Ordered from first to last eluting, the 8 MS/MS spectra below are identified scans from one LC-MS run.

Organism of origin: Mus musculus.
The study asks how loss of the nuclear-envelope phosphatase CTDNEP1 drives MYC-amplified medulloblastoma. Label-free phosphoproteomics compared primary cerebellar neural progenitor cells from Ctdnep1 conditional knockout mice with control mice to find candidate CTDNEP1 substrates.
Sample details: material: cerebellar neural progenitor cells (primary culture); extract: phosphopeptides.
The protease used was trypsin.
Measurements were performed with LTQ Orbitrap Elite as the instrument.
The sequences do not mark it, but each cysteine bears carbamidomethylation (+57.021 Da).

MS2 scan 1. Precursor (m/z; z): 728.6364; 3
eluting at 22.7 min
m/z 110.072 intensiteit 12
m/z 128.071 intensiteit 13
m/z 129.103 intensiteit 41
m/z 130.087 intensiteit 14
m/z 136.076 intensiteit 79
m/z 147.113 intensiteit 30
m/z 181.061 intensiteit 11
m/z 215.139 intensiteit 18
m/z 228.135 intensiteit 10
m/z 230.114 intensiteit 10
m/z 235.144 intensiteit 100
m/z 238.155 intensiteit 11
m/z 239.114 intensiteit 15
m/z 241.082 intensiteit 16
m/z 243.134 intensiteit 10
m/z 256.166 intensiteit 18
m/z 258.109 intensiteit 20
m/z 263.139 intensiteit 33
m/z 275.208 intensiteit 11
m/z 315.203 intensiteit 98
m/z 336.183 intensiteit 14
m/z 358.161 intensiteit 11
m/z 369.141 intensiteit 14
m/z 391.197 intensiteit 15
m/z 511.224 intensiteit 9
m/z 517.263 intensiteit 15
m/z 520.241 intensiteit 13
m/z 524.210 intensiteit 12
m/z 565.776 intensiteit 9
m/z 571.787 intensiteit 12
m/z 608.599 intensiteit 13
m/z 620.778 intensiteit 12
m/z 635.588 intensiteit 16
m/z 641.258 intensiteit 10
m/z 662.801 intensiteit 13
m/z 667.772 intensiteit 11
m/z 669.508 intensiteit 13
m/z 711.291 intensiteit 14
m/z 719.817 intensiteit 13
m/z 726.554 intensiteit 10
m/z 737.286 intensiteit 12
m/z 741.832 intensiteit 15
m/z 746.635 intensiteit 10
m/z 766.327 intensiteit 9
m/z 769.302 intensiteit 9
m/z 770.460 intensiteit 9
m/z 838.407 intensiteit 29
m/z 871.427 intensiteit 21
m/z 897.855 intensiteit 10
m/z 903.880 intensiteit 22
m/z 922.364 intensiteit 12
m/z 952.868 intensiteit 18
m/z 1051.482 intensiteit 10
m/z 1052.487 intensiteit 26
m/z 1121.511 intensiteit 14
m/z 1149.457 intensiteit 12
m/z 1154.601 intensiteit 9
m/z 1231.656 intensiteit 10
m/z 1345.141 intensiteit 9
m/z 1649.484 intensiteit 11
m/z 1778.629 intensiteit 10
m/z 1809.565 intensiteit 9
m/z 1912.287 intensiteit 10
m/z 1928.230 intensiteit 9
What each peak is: 147.113 is y1 +K, 315.203 is y3 +PA, 517.263 is y5 +SD, 838.407 is y8 +PSH, 1149.457 is y11 +SGS(ph), 667.772 is y13++ +GQ, 711.291 is y14++ +S, 641.258 is y18+++, 263.139 is b2 +YV, 391.197 is b3 +Q, 520.241 is b4 +E, 129.103 is y1-H2O, 130.087 is y1-NH3, 1051.482 is y11-H3PO4, 719.817 is y15-H3PO4++, 952.868 is y18-NH3++, 235.144 is a2, 228.135 is internal VQ, 230.114 is internal QE-CO, 258.109 is internal QE, 524.210 is internal PSHSD, 110.072 is imm. H, 136.076 is imm. Y
Putative peptide: YVQEQDSGQSGS(ph)PSHSDPAK
Probability correct: 90%
Could also be: YVQEQDSGQS(ph)GSPSHSDPAK (5%)
Molecular formula: C86H131N26O39P
Order not fixed by the main ion series: Y1-V2, Q5-D6, G8-Q9, S10-S12, P13-H15, S16-D17, P18-A19

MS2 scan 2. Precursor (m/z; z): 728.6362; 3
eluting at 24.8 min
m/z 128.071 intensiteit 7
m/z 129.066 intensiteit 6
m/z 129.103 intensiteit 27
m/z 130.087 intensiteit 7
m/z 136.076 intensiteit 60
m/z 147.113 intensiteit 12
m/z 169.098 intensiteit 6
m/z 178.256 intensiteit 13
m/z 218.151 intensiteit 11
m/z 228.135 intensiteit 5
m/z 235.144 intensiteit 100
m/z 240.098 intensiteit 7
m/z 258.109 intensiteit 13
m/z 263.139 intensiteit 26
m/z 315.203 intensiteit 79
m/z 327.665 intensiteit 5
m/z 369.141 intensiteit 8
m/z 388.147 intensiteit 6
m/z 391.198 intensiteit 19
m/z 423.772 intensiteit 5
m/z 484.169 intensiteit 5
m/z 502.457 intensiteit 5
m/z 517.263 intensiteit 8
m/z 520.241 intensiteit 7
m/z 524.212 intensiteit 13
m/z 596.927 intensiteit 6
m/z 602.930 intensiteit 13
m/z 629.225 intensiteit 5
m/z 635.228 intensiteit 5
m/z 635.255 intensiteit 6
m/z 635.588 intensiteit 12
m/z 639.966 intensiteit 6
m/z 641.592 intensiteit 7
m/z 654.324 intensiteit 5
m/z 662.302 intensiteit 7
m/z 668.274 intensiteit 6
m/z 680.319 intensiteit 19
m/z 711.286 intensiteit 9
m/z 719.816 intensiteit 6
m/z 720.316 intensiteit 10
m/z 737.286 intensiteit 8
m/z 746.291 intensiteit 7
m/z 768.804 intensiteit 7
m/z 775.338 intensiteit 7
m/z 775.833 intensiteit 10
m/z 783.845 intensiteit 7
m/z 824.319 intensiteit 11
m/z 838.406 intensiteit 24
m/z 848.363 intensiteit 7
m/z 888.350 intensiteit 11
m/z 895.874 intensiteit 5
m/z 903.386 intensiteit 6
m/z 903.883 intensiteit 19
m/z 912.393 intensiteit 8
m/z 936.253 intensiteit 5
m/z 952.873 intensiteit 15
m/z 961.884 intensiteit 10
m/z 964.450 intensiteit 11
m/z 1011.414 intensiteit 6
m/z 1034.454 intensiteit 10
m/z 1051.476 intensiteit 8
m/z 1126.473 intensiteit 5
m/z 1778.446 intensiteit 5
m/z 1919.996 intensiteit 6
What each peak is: 147.113 is y1 +K, 218.151 is y2 +A, 315.203 is y3 +P, 517.263 is y5 +SD, 654.324 is y6 +H, 327.665 is y6++, 838.406 is y8 +PS, 711.286 is y14++, 768.804 is y15++ +D, 263.139 is b2 +YV, 391.198 is b3 +Q, 520.241 is b4 +E, 129.103 is y1-H2O, 130.087 is y1-NH3, 964.450 is y10-H3PO4, 1051.476 is y11-H3PO4, 662.302 is y14-H3PO4++, 719.816 is y15-H3PO4++, 783.845 is y16-H3PO4++, 824.319 is y16-NH3++, 848.363 is y17-H3PO4++, 888.350 is y17-H2O++, 912.393 is y18-H3PO4++, 952.873 is y18-NH3++, 235.144 is a2, 169.098 is internal PA, 228.135 is internal VQ, 240.098 is internal QE-H2O, 258.109 is internal QE, 388.147 is internal QDSG, 524.212 is internal PSHSD, 136.076 is imm. Y
Putative peptide: YVQEQDSGQSGS(ph)PSHSDPAK
Probability correct: 90%
Could also be: YVQEQDSGQS(ph)GSPSHSDPAK (5%)
Molecular formula: C86H131N26O39P
Order not fixed by the main ion series: Y1-V2, S7-S12, P13-S14, S16-D17

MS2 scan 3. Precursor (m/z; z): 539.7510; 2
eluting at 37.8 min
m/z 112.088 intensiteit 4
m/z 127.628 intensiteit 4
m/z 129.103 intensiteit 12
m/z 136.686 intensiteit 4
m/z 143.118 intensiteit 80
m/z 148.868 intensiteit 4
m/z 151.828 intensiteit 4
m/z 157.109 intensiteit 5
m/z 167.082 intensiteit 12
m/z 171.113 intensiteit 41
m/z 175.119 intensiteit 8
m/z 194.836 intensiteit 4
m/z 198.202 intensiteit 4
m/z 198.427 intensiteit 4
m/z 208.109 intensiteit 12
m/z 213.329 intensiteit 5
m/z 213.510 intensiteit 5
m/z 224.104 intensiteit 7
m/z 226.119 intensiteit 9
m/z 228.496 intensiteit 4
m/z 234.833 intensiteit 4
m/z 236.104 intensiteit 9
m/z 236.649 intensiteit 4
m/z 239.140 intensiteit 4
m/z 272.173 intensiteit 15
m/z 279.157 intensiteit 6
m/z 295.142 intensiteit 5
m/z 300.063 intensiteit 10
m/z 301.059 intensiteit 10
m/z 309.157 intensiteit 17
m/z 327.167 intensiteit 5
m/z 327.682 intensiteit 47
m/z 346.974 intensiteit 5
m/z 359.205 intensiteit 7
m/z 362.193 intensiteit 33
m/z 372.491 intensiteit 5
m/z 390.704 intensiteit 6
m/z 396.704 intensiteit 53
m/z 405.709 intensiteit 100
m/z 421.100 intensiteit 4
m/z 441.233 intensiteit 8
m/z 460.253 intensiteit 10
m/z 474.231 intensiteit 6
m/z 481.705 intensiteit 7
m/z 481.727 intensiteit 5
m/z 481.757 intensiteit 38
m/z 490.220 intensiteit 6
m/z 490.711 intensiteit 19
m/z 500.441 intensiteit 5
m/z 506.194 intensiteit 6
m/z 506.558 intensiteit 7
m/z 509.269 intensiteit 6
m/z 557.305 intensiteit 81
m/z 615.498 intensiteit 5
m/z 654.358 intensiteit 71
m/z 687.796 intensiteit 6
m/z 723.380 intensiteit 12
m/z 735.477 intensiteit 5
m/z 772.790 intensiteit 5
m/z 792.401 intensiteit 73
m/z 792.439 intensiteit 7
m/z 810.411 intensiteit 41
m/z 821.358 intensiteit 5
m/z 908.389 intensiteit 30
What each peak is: 175.119 is y1 +R, 272.173 is y2 +P, 359.205 is y3 +S, 460.253 is y4 +T, 557.305 is y5 +P, 279.157 is y5++, 654.358 is y6 +P, 327.682 is y6++, 821.358 is y7 +S(ph), 908.389 is y8 +S, 171.113 is b2 +AV, 157.109 is y1-H2O, 723.380 is y7-H3PO4, 362.193 is y7-H3PO4++, 810.411 is y8-H3PO4, 405.709 is y8-H3PO4++, 327.167 is b4-H3PO4, 143.118 is a2, 112.088 is imm. R-NH3
Putative peptide: AVSS(ph)PPTSPR
Probability correct: 99%
Molecular formula: C42H72N13O18P
Source protein: Signal recognition particle subunit SRP72 (Srp72, F8VQC1)
Order not fixed by the main ion series: A1-V2

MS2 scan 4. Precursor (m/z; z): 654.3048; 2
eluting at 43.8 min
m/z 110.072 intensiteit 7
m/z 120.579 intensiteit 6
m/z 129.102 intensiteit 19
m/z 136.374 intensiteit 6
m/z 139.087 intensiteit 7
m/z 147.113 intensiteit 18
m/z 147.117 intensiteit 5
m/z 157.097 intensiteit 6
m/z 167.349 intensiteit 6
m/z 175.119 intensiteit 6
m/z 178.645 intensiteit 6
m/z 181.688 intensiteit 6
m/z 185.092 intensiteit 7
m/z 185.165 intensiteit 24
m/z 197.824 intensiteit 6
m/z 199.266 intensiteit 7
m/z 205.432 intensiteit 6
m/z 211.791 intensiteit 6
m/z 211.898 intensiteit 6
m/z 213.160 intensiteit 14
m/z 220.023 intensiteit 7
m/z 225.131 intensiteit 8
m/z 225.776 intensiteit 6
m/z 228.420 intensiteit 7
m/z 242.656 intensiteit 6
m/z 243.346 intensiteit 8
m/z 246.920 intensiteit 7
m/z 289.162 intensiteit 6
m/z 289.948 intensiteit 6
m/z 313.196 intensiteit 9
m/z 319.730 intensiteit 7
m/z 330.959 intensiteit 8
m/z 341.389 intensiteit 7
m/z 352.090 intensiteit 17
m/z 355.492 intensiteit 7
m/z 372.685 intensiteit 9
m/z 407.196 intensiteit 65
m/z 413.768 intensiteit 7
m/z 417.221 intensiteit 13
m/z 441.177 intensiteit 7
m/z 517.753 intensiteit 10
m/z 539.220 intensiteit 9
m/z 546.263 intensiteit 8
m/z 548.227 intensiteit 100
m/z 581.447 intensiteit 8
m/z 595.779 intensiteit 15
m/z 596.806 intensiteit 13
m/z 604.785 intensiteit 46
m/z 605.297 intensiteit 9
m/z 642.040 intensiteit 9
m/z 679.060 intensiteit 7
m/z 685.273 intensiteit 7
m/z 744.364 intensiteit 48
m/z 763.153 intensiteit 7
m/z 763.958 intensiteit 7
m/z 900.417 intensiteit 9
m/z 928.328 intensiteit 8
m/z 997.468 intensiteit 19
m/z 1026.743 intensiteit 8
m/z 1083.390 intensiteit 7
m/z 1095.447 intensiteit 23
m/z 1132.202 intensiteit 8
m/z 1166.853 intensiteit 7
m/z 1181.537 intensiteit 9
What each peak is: 175.119 is y1 +R, 289.162 is y3 +GG, 417.221 is y4 +Q, 546.263 is y5 +E, 744.364 is y7 +PT, 372.685 is y7++, 1095.447 is y10 +PSS(ph), 548.227 is y10++, 213.160 is b2 +IV, 407.196 is y8-H3PO4++, 900.417 is y9-H3PO4, 997.468 is y10-H3PO4, 539.220 is y10-H2O++, 185.165 is a2, 157.097 is internal PS-CO, 185.092 is internal PS, 352.090 is internal PSS(ph)
Putative peptide: IVPSS(ph)PTEQGGR
Probability correct: 95%
Could also be: IVPS(ph)SPTEQGGR (5%)
Molecular formula: C51H87N16O22P
Order not fixed by the main ion series: I1-V2, P3-S5, P6-T7

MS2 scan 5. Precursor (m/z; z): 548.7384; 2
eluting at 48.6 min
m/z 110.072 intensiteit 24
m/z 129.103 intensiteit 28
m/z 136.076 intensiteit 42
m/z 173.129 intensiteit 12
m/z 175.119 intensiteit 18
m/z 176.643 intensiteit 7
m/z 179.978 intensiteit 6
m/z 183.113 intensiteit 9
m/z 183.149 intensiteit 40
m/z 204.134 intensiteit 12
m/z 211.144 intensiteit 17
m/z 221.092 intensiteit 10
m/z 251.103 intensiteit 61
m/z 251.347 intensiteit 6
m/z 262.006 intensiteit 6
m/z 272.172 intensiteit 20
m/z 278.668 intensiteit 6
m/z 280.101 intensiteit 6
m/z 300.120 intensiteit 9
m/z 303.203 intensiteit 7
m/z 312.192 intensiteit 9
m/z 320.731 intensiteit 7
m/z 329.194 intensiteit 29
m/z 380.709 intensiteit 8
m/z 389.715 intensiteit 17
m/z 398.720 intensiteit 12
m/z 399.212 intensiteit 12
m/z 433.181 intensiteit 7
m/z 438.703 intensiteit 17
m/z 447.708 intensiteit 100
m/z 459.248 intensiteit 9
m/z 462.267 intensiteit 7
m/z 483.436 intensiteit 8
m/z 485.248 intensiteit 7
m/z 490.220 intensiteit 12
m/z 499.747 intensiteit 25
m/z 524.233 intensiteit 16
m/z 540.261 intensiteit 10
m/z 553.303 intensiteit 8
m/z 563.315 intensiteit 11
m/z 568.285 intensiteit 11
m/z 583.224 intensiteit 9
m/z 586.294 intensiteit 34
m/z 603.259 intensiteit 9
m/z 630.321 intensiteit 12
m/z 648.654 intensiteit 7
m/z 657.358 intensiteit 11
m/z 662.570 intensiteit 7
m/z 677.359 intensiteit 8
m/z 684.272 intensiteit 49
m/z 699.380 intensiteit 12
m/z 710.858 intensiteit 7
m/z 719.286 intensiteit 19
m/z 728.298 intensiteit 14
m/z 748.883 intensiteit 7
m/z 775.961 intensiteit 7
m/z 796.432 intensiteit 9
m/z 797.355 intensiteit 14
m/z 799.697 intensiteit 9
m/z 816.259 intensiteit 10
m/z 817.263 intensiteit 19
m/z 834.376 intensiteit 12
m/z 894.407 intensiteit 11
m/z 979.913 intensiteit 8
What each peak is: 175.119 is y1 +R, 329.194 is y3 +PG, 583.224 is y5 +SS(ph), 684.272 is y6 +T, 797.355 is y7 +L, 894.407 is y8 +P, 447.708 is y8++, 300.120 is b3 +SDP, 485.248 is y5-H3PO4, 586.294 is y6-H3PO4, 699.380 is y7-H3PO4, 796.432 is y8-H3PO4, 398.720 is y8-H3PO4++, 438.703 is y8-H2O++, 499.747 is p-H3PO4++, 312.192 is internal PLT
Putative peptide: SDPLTSS(ph)PGR
Probability correct: 85%
Could also be: SDPLTS(ph)SPGR (15%)
Molecular formula: C41H70N13O20P
Source protein: DNA replication licensing factor MCM2 (Mcm2, P97310)
Order not fixed by the main ion series: S1-D2, S6-S7, P8-G9

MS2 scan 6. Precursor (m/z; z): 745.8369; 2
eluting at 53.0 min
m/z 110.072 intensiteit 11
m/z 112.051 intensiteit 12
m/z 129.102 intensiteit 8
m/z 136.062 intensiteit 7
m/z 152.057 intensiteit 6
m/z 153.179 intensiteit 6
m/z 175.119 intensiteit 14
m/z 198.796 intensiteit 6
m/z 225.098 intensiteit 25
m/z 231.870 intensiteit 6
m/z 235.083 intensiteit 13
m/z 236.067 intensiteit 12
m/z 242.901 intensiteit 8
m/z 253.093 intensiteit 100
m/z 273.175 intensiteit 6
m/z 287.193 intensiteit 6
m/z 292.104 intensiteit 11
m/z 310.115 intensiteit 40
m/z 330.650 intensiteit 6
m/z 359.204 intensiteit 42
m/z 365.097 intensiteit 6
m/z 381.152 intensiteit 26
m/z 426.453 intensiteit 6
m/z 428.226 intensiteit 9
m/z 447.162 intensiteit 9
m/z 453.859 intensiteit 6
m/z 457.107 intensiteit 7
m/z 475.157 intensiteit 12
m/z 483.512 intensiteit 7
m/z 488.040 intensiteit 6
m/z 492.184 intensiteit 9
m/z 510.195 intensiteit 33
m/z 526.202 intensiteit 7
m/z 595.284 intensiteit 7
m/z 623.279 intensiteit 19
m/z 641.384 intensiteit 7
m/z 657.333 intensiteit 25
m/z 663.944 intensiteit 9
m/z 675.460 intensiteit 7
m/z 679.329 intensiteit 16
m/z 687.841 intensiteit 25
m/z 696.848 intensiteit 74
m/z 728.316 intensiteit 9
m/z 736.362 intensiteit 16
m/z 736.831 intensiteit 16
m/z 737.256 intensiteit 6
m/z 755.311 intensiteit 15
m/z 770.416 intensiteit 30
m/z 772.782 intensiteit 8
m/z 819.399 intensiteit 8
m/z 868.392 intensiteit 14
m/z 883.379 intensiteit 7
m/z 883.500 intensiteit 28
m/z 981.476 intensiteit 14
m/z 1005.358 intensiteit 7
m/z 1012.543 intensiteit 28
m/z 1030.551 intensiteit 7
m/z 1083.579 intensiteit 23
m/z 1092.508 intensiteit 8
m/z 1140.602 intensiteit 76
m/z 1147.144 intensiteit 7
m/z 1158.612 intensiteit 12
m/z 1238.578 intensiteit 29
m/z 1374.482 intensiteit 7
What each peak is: 175.119 is y1 +R, 359.204 is y3 +PS, 526.202 is y4 +S(ph), 755.311 is y6 +TQ, 868.392 is y7 +I, 981.476 is y8 +I, 1238.578 is y11 +GAE, 253.093 is b2 +DH, 310.115 is b3 +G, 381.152 is b4 +A, 510.195 is b5 +E, 623.279 is b6 +I, 736.362 is b7 +I, 428.226 is y4-H3PO4, 657.333 is y6-H3PO4, 770.416 is y7-H3PO4, 883.500 is y8-H3PO4, 1012.543 is y9-H3PO4, 1092.508 is y9-H2O, 1083.579 is y10-H3PO4, 1140.602 is y11-H3PO4, 235.083 is b2-H2O, 292.104 is b3-H2O, 492.184 is b5-H2O, 819.399 is b8-H2O, 225.098 is a2, 595.284 is a6, 696.848 is p-H3PO4++, 736.831 is p-H2O++, 110.072 is imm. H
Putative peptide: DHGAEIITQS(ph)PSR
Probability correct: 99%
Molecular formula: C58H96N19O25P
Source protein: Microtubule-associated protein 2 (Map2, P20357)
Order not fixed by the main ion series: D1-H2, T8-Q9, P11-S12

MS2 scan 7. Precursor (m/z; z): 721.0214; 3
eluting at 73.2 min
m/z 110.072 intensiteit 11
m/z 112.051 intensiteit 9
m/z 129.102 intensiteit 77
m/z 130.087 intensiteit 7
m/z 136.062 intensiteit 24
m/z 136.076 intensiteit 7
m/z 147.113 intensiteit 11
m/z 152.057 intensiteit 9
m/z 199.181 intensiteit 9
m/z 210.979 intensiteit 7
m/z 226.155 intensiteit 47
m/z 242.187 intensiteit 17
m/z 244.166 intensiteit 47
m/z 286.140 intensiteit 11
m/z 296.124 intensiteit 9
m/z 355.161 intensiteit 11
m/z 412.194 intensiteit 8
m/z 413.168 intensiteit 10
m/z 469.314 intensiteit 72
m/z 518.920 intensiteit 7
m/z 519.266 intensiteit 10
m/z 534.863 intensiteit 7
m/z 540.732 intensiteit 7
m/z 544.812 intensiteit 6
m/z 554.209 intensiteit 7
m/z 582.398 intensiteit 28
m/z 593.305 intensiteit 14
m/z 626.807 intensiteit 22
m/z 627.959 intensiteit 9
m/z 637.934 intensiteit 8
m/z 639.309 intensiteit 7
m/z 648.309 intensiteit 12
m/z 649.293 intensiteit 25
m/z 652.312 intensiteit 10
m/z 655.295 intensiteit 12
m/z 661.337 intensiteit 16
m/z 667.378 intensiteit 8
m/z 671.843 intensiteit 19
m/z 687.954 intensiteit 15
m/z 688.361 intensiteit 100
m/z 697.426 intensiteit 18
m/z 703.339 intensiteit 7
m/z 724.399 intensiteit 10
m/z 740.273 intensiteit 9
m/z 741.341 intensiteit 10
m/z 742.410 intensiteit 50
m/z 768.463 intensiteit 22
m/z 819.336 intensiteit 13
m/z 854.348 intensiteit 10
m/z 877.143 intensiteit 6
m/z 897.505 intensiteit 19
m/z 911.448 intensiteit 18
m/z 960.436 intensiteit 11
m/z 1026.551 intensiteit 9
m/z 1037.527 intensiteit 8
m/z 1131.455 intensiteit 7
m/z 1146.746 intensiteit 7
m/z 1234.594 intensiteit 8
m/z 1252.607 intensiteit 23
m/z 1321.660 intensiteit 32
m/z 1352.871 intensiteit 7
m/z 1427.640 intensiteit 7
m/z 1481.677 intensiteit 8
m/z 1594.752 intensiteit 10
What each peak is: 147.113 is y1 +K, 244.166 is y2 +P, 469.314 is y4 +PK, 582.398 is y5 +I, 697.426 is y6 +D, 768.463 is y7 +A, 897.505 is y8 +E, 1026.551 is y9 +E, 960.436 is y17++, 242.187 is b2 +LK, 129.102 is y1-H2O, 130.087 is y1-NH3, 226.155 is y2-H2O, 1321.660 is y12-H2O, 661.337 is y12-H2O++, 911.448 is y17-H3PO4++, 724.399 is b7-H3PO4, 1037.527 is b10-H3PO4, 519.266 is b10-H3PO4++, 648.309 is b12-H3PO4++, 1481.677 is b14-H3PO4, 741.341 is b14-H3PO4++, 1594.752 is b15-H3PO4, 688.361 is p-H3PO4+++, 286.140 is internal N(deam)GL
Putative peptide: LKN(deam)GLS(ph)QPSEEEADIPKPK
Probability correct: 85%
Molecular formula: C90H150N23O36P
Source protein: Nucleolar RNA helicase 2 (Ddx21, Q9JIK5)
Order not fixed by the main ion series: L1-K2, N3-E10, P16-K17

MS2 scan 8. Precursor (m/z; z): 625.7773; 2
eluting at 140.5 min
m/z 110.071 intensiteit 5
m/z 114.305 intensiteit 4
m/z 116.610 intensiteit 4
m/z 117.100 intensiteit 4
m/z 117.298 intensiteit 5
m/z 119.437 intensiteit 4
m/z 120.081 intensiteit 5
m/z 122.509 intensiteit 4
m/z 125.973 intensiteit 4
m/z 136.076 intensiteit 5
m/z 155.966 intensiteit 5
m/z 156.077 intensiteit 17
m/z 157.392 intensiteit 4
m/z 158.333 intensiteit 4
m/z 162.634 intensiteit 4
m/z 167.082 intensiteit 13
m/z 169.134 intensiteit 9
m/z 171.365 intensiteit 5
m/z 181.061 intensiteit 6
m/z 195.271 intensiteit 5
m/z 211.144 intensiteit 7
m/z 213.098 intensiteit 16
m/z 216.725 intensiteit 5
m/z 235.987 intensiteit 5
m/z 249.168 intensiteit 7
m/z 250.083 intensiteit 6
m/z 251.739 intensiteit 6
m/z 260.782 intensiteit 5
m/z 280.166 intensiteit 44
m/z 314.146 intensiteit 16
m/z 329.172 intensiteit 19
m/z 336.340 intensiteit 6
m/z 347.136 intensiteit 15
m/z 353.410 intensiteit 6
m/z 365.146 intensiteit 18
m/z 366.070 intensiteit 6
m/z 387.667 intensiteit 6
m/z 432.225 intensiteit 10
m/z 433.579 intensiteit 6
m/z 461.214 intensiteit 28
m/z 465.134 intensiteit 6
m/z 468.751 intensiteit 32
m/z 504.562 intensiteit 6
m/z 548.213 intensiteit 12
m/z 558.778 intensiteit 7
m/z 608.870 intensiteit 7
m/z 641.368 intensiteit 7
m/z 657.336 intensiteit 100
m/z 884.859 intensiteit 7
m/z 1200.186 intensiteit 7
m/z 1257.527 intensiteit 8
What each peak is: 156.077 is y1 +H, 213.098 is y2 +G, 314.146 is y3 +T, 461.214 is y4 +F, 657.336 is y6 +PV, 329.172 is y6++, 468.751 is y9-H3PO4++, 366.070 is b3-H2O, 211.144 is internal PL, 110.071 is imm. H, 120.081 is imm. F
Putative peptide: ESS(ph)PLPVFTGH
Probability correct: 98%
Molecular formula: C53H80N13O20P
Source protein: Polynucleotide 5'-hydroxyl-kinase NOL9 (Nol9, Q3TZX8)
Order not fixed by the main ion series: E1-L5, P6-V7